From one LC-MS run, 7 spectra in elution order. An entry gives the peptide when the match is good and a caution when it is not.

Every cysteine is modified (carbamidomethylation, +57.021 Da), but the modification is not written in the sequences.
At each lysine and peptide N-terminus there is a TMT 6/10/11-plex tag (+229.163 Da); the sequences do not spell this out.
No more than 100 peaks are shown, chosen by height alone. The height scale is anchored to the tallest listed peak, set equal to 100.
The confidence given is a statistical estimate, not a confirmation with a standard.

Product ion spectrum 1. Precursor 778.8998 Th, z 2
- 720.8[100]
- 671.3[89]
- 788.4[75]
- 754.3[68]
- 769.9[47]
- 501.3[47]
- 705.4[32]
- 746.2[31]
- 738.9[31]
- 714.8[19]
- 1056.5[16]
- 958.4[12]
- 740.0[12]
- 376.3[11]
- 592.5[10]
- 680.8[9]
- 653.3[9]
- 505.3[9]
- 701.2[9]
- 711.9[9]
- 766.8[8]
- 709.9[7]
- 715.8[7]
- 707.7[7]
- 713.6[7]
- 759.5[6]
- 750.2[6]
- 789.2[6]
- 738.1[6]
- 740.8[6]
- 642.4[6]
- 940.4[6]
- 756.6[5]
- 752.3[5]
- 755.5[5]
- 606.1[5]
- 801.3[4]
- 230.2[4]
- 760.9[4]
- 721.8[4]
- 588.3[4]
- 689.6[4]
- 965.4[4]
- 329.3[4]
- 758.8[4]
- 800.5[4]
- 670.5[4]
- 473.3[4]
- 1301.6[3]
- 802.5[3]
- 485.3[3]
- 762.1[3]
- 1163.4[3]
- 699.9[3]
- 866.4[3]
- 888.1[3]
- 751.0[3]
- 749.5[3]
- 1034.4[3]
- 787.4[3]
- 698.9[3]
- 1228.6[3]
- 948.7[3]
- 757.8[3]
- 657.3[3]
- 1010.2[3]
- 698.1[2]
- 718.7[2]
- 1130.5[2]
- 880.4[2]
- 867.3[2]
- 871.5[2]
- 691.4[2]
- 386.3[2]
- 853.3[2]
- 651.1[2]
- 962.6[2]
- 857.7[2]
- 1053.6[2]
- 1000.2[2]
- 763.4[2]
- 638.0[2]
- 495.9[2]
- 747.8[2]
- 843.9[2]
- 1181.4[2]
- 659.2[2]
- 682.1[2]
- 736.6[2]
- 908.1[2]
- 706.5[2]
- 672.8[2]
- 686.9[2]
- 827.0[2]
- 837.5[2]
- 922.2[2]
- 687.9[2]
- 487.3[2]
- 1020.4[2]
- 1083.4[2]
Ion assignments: y1 = 376.3, y2 = 505.3, y3 = 592.5, y4 = 691.4, y5 = 788.4, y7 = 1056.5, y9 = 1228.6, b1 = 329.3, b2 = 386.3, b3 = 501.3, b4 = 588.3, b6 = 866.4, b7 = 965.4, y6-H3PO4 = 871.5, y7-H3PO4 = 958.4, y9-H3PO4 = 1130.5, b5-H3PO4 = 671.3, b8-H2O = 1034.4, a3 = 473.3, prec-H2O 2+ = 769.9, y5 iso1 = 789.2
Candidates:
1) VGDST(ph)PVSEK (prob. 98%)
Matched intensity: 39%
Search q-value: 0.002
Source protein: Golgi reassembly-stacking protein 2 (GORASP2, Q9H8Y8)
Organism: Homo sapiens
Measured neutral mass: 1555.785 Da

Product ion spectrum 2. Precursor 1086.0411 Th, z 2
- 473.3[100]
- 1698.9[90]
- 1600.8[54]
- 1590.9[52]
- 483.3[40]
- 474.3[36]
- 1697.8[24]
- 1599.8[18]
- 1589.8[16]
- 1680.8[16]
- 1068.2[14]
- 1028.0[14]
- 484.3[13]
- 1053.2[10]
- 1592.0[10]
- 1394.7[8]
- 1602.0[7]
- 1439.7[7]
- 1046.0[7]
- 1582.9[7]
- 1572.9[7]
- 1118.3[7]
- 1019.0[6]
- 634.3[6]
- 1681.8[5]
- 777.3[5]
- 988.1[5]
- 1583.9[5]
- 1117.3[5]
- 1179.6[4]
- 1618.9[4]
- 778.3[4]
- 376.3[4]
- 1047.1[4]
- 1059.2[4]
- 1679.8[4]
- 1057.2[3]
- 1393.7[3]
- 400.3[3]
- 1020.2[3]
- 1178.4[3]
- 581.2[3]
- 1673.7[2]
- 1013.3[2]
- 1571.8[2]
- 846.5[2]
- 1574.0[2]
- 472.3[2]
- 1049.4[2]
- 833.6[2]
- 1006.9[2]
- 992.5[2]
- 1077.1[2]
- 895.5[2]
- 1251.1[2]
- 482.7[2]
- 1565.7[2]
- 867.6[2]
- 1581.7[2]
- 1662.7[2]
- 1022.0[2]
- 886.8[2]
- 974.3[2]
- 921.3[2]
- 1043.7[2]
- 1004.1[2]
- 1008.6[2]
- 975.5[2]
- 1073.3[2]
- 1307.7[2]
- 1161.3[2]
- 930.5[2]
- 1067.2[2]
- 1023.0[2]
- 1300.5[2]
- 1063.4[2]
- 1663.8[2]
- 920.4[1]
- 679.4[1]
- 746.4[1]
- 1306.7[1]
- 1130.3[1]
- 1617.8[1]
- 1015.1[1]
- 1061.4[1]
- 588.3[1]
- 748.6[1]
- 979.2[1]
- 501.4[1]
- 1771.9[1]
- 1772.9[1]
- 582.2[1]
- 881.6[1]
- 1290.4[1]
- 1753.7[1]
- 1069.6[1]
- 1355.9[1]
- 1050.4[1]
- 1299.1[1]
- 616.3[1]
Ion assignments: y1 = 376.3, y2 = 473.3, y6 = 833.6, y10 = 1178.4, y12 = 1393.7, y14 = 1589.8, b2 = 400.3, b3 = 581.2, b5 = 777.3, b7 = 992.5, b8 = 1049.4, b14 = 1582.9, b15 = 1697.8, y14-H2O = 1571.8, y14-NH3 = 1572.9, y16-H3PO4 = 1771.9, b3-H3PO4 = 483.3, b5-H3PO4 = 679.4, b6-H2O = 846.5, b15-H3PO4 = 1599.8, b15-H2O = 1679.8, b15-NH3 = 1680.8, y2 iso1 = 474.3, b3-H3PO4 iso1 = 484.3, b8 iso1 = 1050.4, y14-NH3 iso1 = 1574.0, b14 iso1 = 1583.9, b15-NH3 iso1 = 1681.8, y16-H3PO4 iso1 = 1772.9
Candidates:
1) AVT(ph)PVSQGSNSSSADPK via the M+1 peak (prob. 90%)
2) AVT(ph)PVSQGSN(deam)SSSADPK (prob. 10%)
Matched intensity: 45%
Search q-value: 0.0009
Source protein: B-cell CLL/lymphoma 9 protein (BCL9, O00512)
Organism: Homo sapiens
Measured neutral mass: 2170.068 Da (M+1 peak)

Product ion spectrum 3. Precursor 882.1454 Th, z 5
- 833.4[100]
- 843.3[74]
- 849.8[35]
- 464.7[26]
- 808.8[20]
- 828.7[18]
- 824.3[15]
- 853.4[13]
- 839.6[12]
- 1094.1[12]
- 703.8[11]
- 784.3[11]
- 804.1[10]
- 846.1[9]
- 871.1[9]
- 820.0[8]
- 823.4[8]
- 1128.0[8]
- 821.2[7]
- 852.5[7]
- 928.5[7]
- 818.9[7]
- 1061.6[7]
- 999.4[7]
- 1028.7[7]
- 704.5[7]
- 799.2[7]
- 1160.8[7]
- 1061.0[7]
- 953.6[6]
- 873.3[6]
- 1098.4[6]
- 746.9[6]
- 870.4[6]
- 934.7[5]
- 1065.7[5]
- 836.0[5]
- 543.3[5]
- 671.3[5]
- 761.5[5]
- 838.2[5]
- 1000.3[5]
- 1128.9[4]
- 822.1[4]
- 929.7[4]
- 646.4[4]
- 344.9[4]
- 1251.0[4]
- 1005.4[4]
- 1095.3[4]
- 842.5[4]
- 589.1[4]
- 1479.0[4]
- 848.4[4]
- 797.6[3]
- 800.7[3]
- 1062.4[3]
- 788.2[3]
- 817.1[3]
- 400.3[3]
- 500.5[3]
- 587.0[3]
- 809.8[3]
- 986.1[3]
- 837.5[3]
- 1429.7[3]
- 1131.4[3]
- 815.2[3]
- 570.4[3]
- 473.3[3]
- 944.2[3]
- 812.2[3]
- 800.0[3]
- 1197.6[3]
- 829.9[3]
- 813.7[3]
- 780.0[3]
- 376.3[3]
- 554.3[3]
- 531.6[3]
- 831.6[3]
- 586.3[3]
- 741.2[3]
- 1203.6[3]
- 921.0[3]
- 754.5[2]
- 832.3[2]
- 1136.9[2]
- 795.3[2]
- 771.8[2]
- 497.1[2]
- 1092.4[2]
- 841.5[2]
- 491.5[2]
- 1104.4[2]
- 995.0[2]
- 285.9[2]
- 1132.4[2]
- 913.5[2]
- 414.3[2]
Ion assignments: y7 = 1061.6, y10 2+ = 703.8, y22 3+ = 1094.1, b2 = 414.3, b3 = 543.3, b6 = 928.5, b6 2+ = 464.7, b9-H3PO4 = 1197.6, b6 iso1 = 929.7
Candidates:
1) ALEQQEAES(ph)DS(ph)S(ph)DT(ph)EEKDDDDDDEEDVGKR (prob. 85%)
Matched intensity: 11%
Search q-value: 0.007
Source protein: Protein MAK16 homolog (MAK16, Q9BXY0)
Organism: Homo sapiens
Measured neutral mass: 4405.691 Da

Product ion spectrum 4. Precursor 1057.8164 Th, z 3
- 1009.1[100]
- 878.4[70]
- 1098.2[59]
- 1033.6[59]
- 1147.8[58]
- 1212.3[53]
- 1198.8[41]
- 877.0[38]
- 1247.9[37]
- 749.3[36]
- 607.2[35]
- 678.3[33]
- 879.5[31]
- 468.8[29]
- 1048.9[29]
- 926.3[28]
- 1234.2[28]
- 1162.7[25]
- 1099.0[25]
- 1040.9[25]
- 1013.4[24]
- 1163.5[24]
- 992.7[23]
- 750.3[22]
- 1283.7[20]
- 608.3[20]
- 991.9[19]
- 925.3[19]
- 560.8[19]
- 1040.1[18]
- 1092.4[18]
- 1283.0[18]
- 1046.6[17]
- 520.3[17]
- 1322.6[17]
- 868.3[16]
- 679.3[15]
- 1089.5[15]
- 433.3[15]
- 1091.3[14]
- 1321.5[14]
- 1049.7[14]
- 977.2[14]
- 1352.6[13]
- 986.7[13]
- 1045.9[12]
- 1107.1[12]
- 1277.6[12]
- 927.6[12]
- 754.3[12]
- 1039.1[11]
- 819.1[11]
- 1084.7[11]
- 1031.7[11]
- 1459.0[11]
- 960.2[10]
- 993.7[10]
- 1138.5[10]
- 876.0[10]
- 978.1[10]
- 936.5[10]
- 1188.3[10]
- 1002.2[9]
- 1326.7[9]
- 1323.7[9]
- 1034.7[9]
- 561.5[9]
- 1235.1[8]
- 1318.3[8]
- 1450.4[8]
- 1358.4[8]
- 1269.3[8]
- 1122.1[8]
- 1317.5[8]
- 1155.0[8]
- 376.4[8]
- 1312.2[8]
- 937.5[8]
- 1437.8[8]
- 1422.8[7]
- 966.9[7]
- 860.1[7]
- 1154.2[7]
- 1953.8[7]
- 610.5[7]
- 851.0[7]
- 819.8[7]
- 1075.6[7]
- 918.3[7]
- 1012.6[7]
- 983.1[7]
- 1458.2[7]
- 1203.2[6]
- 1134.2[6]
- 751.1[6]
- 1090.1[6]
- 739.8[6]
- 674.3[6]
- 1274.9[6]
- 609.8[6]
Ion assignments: y1 = 376.4, y2 = 433.3, y3 = 520.3, y4 = 607.2, y5 = 678.3, y6 = 749.3, y7 = 878.4, y9 = 1092.4, y11 = 1322.6, y12 = 1437.8, y16 = 1953.8, b2 = 754.3, b6 2+ = 609.8, b7 2+ = 674.3, b11 2+ = 925.3, b13 2+ = 1040.9, b14 2+ = 1098.2, b15 2+ = 1147.8, b16 2+ = 1212.3, b17 2+ = 1247.9, b18 2+ = 1283.0, b19 2+ = 1326.7, b4-H3PO4 = 918.3, b6-H3PO4 2+ = 560.8, b10-H3PO4 2+ = 819.1, b12-H2O 2+ = 966.9, b14-H3PO4 2+ = 1048.9, b15-H2O 2+ = 1138.5, b17-H3PO4 2+ = 1198.8, b18-H3PO4 2+ = 1234.2, b19-H3PO4 2+ = 1277.6, b19-H2O 2+ = 1317.5, y16 2+ or y8 = 977.2, y5 iso1 = 679.3, y6 iso1 = 750.3, y7 iso1 = 879.5, y11 iso1 = 1323.7
Candidates:
1) S(ph)KFDSDEEEEDTEN(deam)VEAASSGK (prob. 90%)
Matched intensity: 47%
Source protein: Arginine/serine-rich protein PNISR (PNISR, Q8TF01)
Organism: Homo sapiens
Measured neutral mass: 3170.427 Da

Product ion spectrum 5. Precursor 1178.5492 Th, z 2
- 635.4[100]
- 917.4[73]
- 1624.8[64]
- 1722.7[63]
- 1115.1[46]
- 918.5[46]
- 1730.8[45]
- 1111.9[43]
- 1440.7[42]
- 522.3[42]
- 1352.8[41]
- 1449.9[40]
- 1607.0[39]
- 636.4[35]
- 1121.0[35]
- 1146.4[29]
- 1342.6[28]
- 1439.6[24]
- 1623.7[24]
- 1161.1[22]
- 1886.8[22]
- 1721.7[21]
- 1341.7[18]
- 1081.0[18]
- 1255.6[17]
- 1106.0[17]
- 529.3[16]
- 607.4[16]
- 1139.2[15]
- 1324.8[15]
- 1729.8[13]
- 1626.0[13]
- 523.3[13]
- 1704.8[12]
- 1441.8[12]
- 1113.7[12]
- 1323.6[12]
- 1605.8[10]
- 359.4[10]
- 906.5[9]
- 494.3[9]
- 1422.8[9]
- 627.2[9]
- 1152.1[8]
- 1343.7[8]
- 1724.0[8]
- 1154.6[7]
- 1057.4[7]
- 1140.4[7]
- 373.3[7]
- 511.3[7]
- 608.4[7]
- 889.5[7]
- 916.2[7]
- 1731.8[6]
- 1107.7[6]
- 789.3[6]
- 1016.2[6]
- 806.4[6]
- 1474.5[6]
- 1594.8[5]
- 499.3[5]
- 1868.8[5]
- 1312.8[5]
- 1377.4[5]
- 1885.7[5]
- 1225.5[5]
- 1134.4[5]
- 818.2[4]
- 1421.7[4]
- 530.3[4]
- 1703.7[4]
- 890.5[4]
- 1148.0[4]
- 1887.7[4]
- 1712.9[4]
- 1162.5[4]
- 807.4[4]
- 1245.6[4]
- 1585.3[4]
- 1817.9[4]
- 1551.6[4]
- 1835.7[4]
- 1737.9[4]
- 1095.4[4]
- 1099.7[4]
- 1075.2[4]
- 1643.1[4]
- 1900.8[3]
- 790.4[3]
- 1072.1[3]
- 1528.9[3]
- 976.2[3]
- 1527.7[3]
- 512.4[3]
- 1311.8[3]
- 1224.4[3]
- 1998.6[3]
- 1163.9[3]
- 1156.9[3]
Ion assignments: y5 = 627.2, y8 = 916.2, y11 = 1245.6, y12 = 1342.6, y13 = 1439.6, y15 = 1624.8, y16 = 1721.7, b1 = 359.4, b2 = 522.3, b3 = 635.4, b5 = 789.3, b6 = 917.4, b10 = 1311.8, b11 = 1440.7, b12 = 1527.7, b14 = 1729.8, y5-H3PO4 = 529.3, y13-H3PO4 = 1341.7, y13-H2O = 1421.7, y16-H3PO4 = 1623.7, y16-H2O = 1703.7, y16-NH3 = 1704.8, y17-NH3 = 1817.9, b11-H2O = 1422.8, b14-NH3 = 1712.9, b16-NH3 = 1886.8, a2 = 494.3, a3 = 607.4, a6 = 889.5, b2 iso1 = 523.3, y5-H3PO4 iso1 = 530.3, b3 iso1 = 636.4, b5 iso1 = 790.4, b6 iso1 = 918.5, y12 iso1 = 1343.7, b11 iso1 = 1441.8, b12 iso1 = 1528.9, b16-NH3 iso1 = 1887.7
Candidates:
1) EYIPGQPPLSQ(deam)SSDSSPT(ph)R (prob. 65%)
2) EYIPGQ(deam)PPLSQSSDSSPT(ph)R (prob. 15%)
Measured neutral mass: 2355.084 Da

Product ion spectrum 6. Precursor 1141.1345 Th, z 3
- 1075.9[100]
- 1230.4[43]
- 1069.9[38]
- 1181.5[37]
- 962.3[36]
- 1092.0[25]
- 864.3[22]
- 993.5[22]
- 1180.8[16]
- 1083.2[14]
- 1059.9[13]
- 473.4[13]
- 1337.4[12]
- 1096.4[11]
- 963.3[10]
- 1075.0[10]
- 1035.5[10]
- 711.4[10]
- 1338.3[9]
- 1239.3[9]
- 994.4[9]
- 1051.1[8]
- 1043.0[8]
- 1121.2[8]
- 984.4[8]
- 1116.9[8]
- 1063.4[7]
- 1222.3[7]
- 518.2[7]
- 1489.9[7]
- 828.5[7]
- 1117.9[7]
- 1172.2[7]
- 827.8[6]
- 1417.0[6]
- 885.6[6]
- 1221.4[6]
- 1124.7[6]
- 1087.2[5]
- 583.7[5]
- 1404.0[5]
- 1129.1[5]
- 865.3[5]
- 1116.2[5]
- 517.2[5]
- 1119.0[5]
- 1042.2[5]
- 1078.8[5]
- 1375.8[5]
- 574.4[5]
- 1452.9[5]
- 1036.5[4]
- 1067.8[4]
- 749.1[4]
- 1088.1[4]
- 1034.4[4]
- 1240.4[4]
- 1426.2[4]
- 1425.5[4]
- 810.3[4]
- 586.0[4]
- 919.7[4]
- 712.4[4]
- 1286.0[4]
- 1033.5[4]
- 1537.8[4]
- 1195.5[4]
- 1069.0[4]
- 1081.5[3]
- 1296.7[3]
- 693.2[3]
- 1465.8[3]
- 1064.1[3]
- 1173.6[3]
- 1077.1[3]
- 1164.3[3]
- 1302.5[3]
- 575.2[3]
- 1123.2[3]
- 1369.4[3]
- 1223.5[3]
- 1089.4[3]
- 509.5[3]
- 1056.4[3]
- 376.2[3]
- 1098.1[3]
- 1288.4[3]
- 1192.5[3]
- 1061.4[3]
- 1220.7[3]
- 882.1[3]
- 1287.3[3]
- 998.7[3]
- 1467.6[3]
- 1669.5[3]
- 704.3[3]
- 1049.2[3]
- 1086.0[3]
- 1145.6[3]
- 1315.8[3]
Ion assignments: y1 = 376.2, y2 = 473.4, y3 = 574.4, y4 = 711.4, y7 = 1035.5, y17 2+ = 1181.5, y18 2+ = 1230.4, b3 = 517.2, b6 = 962.3, b8 = 1222.3, b9 = 1337.4, b15 2+ = 1063.4, y16-H3PO4 2+ = 1051.1, b6-H3PO4 = 864.3, b9-H3PO4 = 1239.3, b16-H3PO4 2+ = 1078.8, b22-H3PO4 2+ = 1425.5, y15-H3PO4 2+ or y23-H3PO4 3+ = 993.5, y4 iso1 = 712.4, b6-H3PO4 iso1 = 865.3, b6 iso1 = 963.3, y7 iso1 = 1036.5, b8 iso1 = 1223.5, b9-H3PO4 iso1 = 1240.4, b9 iso1 = 1338.3
Candidates:
1) DGDS(ph)YDPYDFS(ph)DTEEEMPQVHTPK via the M+1 peak (prob. 95%)
Matched intensity: 36%
Source protein: DNA replication licensing factor MCM3 (MCM3, P25205)
Organism: Homo sapiens
Measured neutral mass: 3420.382 Da (M+1 peak)

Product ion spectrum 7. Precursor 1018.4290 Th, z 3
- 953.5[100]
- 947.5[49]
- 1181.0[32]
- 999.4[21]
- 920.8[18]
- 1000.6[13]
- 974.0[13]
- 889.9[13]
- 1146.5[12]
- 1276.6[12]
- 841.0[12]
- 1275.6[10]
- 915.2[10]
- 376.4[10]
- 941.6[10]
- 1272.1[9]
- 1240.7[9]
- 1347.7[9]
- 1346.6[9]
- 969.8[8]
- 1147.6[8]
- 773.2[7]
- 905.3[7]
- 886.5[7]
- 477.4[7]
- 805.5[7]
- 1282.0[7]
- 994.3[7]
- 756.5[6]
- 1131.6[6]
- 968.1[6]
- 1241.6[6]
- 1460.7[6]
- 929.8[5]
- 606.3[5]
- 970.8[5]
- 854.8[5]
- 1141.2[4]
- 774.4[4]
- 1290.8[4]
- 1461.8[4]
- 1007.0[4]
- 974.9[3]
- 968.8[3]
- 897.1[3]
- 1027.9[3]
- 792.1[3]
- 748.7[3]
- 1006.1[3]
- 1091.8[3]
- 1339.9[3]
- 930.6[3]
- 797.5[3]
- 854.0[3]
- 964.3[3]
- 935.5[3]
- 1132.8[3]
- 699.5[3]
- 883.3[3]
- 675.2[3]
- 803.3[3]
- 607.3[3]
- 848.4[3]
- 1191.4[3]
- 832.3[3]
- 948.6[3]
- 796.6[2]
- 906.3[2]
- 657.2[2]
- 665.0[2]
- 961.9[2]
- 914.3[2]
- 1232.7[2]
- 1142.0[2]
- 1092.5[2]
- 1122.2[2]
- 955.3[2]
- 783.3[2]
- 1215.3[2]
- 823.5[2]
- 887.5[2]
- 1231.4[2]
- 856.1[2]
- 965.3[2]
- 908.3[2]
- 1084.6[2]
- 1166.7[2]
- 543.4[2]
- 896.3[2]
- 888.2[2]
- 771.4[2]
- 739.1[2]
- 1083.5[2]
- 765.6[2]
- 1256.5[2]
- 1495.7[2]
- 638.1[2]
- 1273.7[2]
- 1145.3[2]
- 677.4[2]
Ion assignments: y1 = 376.4, y2 = 477.4, y3 = 606.3, y4 = 773.2, y12 2+ = 889.9, b4 = 657.2, b6 = 886.5, b7 = 999.4, b8 = 1146.5, b9 = 1275.6, b10 = 1346.6, b11 = 1460.7, y4-H3PO4 = 675.2, y5-H3PO4 = 803.3, y5-H2O = 883.3, y12-H3PO4 2+ = 841.0, y13-H3PO4 2+ = 905.3, y4 iso1 = 774.4, b6 iso1 = 887.5, b7 iso1 = 1000.6, b8 iso1 = 1147.6, b11 iso1 = 1461.8
Candidates:
1) LSLNNDIFEANS(ph)DS(ph)DQQS(ph)ETK (prob. 90%)
Matched intensity: 26%
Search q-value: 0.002
Source protein: M-phase phosphoprotein 8 (MPHOSPH8, Q99549)
Organism: Homo sapiens
Measured neutral mass: 3052.265 Da

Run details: Sample: Homo sapiens. Recorded for this sample: strain: HEK293T; material: cells; extract: phosphopeptide enrichment (Fe-NTA); fraction: 4. Proteins were subjected to digestion with trypsin. Precursors were fragmented using CID; instrument: Orbitrap Fusion Lumos. Fragment tolerance: 0.5 m/z.